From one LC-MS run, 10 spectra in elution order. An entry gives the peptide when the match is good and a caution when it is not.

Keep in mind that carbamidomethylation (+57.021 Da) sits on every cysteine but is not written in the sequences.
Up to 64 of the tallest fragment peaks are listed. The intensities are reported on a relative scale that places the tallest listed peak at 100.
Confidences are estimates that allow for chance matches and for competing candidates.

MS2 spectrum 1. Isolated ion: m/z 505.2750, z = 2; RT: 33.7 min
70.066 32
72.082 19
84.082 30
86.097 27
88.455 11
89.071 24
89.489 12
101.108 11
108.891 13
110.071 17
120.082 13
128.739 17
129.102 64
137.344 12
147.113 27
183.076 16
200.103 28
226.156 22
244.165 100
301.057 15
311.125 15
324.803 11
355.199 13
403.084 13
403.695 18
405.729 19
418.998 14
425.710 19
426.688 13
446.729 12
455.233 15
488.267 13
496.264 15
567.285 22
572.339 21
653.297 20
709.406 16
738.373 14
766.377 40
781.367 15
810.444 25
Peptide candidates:
#1 AQTHTNIPK: high
Cleavages seen: 6 of 8
From protein: Dipeptidase 1 (Dpep1, P31428)
Order not shown by the fragments: A1-Q2, T5-N6
What each peak is: 70.066 -> immonium P, 84.082 -> immonium K-NH3, 86.097 -> immonium L/I, 101.108 -> immonium K, 110.071 -> immonium H, 129.102 -> y1-H2O, 147.113 -> y1, 183.076 -> b2-NH3, 200.103 -> b2, 226.156 -> y2-H2O, 244.165 -> y2, 355.199 -> y6^2, 405.729 -> y7^2, 496.264 -> precursor-H2O^2, 572.339 -> y5, 653.297 -> b6, 709.406 -> y6, 766.377 -> b7, 810.444 -> y7

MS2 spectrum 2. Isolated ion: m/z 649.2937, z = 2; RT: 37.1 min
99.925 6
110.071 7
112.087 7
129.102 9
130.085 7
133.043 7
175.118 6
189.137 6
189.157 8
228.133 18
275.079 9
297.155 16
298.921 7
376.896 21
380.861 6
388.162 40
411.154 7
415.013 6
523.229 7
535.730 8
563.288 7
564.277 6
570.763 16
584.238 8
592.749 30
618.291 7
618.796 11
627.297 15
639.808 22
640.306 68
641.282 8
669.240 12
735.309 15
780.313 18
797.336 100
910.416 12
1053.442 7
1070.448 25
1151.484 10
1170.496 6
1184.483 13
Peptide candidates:
#1 INCIPDQSSNK + a sodium ion in place of a proton (+21.982 Da) (site open): fairly high
From protein: Sucrase-isomaltase, intestinal (Mgam, A0A571BF69)
What each peak is: 129.102 -> y1-H2O, 130.085 -> y1-NH3, 133.043 -> immonium C(cam), 228.133 -> b2, 275.079 -> internal-NC, 388.162 -> b3, 535.730 -> y9^2, 584.238 -> y10-NH3^2, 592.749 -> y10^2, 735.309 -> b6, 780.313 -> y7-NH3, 797.336 -> y7, 910.416 -> y8, 1070.448 -> y9, 1151.484 -> b10, 1184.483 -> y10

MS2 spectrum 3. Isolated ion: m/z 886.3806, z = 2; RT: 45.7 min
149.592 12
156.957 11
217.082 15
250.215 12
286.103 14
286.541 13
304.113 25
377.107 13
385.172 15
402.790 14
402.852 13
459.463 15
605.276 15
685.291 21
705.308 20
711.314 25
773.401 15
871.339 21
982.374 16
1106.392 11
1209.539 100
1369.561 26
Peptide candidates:
#1 TDSVCPLQCPAHSHY: fairly high
Cleavages seen: 6 of 14
From protein: Mucin-2 (Fcgbp, E9Q9C6)
Order not shown by the fragments: T1-D2, P6-Q8, P10-Y15
What each peak is: 217.082 -> b2, 286.103 -> b3-H2O, 304.113 -> b3, 385.172 -> b4-H2O, 605.276 -> y10^2, 685.291 -> y11^2, 711.314 -> y6, 871.339 -> y7, 982.374 -> y8-NH3, 1209.539 -> y10, 1369.561 -> y11

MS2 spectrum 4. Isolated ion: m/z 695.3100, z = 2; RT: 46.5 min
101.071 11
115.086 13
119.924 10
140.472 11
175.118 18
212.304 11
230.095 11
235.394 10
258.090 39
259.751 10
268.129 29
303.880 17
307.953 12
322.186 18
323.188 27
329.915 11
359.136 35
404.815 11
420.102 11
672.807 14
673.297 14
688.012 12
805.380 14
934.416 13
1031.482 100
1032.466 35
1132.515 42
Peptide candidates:
#1 PCTPEEQEPFR: high
Cleavages seen: 6 of 10
From protein: Mucin-2 (Fcgbp, E9Q9C6)
Order not shown by the fragments: P1-C2, E6-P9
What each peak is: 101.071 -> immonium Q, 175.118 -> y1, 230.095 -> a2, 258.090 -> b2, 322.186 -> y2, 359.136 -> b3, 805.380 -> y6, 934.416 -> y7, 1031.482 -> y8, 1132.515 -> y9

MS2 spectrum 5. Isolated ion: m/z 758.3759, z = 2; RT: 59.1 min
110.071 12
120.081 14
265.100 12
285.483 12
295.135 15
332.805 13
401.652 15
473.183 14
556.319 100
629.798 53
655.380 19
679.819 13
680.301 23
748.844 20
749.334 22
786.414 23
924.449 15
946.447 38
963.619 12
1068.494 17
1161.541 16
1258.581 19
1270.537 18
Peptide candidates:
#1 GLSPSQCMVPANVR: fairly high
Cleavages seen: 6 of 13
From protein: Trefoil factor 3 (Tff3, Q62395)
Order not shown by the fragments: G1-S3, S5-Q6, P10-R14
What each peak is: 556.319 -> y5, 629.798 -> y11^2, 655.380 -> y6, 786.414 -> y7, 946.447 -> y8, 1161.541 -> y10, 1258.581 -> y11

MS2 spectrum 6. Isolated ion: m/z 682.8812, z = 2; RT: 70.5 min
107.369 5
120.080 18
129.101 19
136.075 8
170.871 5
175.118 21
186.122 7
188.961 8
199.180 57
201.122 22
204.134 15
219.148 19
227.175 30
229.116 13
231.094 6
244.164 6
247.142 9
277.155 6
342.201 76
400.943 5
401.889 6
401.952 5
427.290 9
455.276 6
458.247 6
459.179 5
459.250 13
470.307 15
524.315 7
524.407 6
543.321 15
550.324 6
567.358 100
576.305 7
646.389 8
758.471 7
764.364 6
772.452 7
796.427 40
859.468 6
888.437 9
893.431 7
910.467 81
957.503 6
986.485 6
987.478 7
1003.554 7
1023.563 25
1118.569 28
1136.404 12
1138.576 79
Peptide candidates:
#1 LLDINDNPPVVR: high
Cleavages seen: 7 of 11
From protein: Cadherin-related family member 2 (Cdhr2, E9Q7P9)
Order not shown by the fragments: D6-N7, P9-V11
What each peak is: 175.118 -> y1, 199.180 -> a2, 201.122 -> internal-LD-CO, 227.175 -> b2, 229.116 -> internal-LD, 342.201 -> b3, 470.307 -> y4, 567.358 -> y5, 796.427 -> y7, 910.467 -> y8, 1138.576 -> y10

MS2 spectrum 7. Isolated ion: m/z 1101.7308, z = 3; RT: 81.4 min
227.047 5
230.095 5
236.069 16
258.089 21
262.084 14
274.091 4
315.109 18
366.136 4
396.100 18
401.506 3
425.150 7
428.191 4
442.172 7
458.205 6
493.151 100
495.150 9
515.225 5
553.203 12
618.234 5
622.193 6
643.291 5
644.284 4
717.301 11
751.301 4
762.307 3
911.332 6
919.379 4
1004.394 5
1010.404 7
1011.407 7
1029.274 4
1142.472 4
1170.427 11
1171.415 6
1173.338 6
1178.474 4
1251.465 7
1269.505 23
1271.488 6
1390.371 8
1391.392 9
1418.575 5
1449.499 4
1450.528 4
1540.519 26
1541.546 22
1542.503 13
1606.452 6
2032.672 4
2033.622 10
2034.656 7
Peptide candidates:
#1 TCYQPTCVCVPGCLSQGCGSSCCEPCGC with an M+2 precursor: high
Cleavages seen: 15 of 27
Order not shown by the fragments: T1-C2, P5-T6, P11-Q16, G17-C18, G19-S20, S21-C23, G27-C28
What each peak is: 230.095 -> internal-PC-CO, 236.069 -> y2, 258.089 -> internal-PC, 262.084 -> b2, 315.109 -> internal-PGC, 396.100 -> y3, 425.150 -> b3, 428.191 -> internal-PGCL, 458.205 -> internal-PTCV, 493.151 -> y4, 515.225 -> internal-PGCLS, 553.203 -> b4, 618.234 -> internal-PTCVC, 622.193 -> y5, 717.301 -> internal-PTCVCV, 751.301 -> b6, 911.332 -> b7, 1010.404 -> b8, 1011.407 -> b8 13C, 1029.274 -> y8, 1170.427 -> b9, 1173.338 -> y10, 1269.505 -> b10, 1390.371 -> y12, 2032.672 -> y18

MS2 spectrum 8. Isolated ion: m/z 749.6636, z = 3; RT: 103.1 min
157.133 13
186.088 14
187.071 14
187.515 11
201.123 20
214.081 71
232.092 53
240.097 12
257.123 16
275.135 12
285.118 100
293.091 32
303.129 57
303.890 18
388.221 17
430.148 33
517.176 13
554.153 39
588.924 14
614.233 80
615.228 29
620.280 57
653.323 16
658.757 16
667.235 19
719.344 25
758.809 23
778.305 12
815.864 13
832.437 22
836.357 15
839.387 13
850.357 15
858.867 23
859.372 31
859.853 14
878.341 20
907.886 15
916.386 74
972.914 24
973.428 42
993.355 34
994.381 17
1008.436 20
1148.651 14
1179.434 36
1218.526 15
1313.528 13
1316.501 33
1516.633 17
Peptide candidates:
#1 SGSAIDSISLHWDTYPSHCN: high
Cleavages seen: 13 of 19
From protein: Zymogen granule membrane protein 16 (Zg16, Q8K0C5)
Order not shown by the fragments: S1-S3, S7-I8, S9-L10, T14-Y15, C19-N20
What each peak is: 201.123 -> internal-SI, 214.081 -> b3-H2O, 232.092 -> b3, 275.135 -> a4, 285.118 -> b4-H2O, 293.091 -> y2, 303.129 -> b4, 430.148 -> y3, 517.176 -> y4, 614.233 -> y5, 658.757 -> y10^2, 758.809 -> y12^2, 850.357 -> y14-NH3^2, 858.867 -> y14^2, 859.372 -> y14^2 13C, 878.341 -> y7, 907.886 -> y15-NH3^2, 916.386 -> y15^2, 972.914 -> y16^2, 993.355 -> y8, 1008.436 -> y17^2, 1179.434 -> y9, 1316.501 -> y10, 1516.633 -> y12

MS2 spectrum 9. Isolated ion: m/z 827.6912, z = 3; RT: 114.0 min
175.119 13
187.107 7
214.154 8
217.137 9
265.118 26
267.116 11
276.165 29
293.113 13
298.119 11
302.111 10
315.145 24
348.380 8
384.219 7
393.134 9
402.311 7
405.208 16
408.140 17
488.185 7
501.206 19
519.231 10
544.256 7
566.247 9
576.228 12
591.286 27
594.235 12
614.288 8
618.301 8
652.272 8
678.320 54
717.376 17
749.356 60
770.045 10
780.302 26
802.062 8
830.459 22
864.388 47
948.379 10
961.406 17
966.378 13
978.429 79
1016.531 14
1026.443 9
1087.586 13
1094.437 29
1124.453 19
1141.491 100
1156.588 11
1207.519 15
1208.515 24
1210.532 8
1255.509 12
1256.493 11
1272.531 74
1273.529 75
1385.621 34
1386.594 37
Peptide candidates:
#1 YEDSVADWQIMYNDASWETR with an M+2 precursor: high
Cleavages seen: 16 of 19
From protein: Neutral ceramidase (Asah2, Q9JHE3)
Order not shown by the fragments: Y1-E2, S4-V5, A6-D7
What each peak is: 175.119 -> y1, 187.107 -> internal-SV, 265.118 -> a2, 276.165 -> y2, 293.113 -> b2, 302.111 -> internal-DW, 315.145 -> internal-WQ, 405.208 -> y3, 408.140 -> b3, 501.206 -> internal-ADWQ, 566.247 -> a5, 576.228 -> b5-H2O, 591.286 -> y4, 594.235 -> b5, 678.320 -> y5, 749.356 -> y6, 780.302 -> b7, 864.388 -> y7, 948.379 -> b8-H2O, 961.406 -> y8-NH3, 966.378 -> b8, 978.429 -> y8, 1094.437 -> b9, 1124.453 -> y9-NH3, 1141.491 -> y9, 1207.519 -> b10, 1208.515 -> b10 13C, 1255.509 -> y10-NH3, 1272.531 -> y10, 1273.529 -> y10 13C, 1385.621 -> y11

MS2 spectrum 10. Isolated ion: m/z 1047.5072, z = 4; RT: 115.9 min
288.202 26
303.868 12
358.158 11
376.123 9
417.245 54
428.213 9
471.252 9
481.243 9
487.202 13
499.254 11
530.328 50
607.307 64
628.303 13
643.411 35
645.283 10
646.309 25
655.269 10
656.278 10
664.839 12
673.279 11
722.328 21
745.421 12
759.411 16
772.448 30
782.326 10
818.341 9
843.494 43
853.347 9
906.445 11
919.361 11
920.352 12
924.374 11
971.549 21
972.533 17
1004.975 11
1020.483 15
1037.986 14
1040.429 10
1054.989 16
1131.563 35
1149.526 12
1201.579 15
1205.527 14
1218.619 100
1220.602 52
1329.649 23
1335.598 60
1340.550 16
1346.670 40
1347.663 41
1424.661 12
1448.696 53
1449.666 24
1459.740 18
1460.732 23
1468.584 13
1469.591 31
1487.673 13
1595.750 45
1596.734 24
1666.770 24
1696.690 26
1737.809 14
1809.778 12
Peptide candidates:
#1 EVEEWYTTQTEELNKQVVSSSEQLQSCQAEIIELR with an M+3 precursor: medium
#2 EVEEWYTTQTEELN[Deamidated]KQVVSSSEQLQSCQAEIIELR with an M+2 precursor: very low
From protein: Keratin, type I cuticular Ha3-I (Krt33a, Q8K0Y2)
What each peak is, taking the likeliest candidate: 288.202 -> y2, 358.158 -> b3, 417.245 -> y3, 487.202 -> b4, 499.254 -> internal-EQLQ, 530.328 -> y4, 643.411 -> y5, 645.283 -> a5, 655.269 -> b5-H2O, 656.278 -> b5-H2O 13C, 664.839 -> y11-H2O^2, 673.279 -> b5, 772.448 -> y6, 818.341 -> b6-H2O, 843.494 -> y7, 971.549 -> y8, 1004.975 -> b16^2, 1131.563 -> y9, 1201.579 -> y10-NH3, 1218.619 -> y10, 1329.649 -> y11-NH3, 1346.670 -> y11, 1347.663 -> y11 13C, 1459.740 -> y12, 1460.732 -> y12 13C

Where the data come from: Digestion of the proteins employed trypsin. Acquisition details: instrument Q Exactive HF, fragmentation HCD.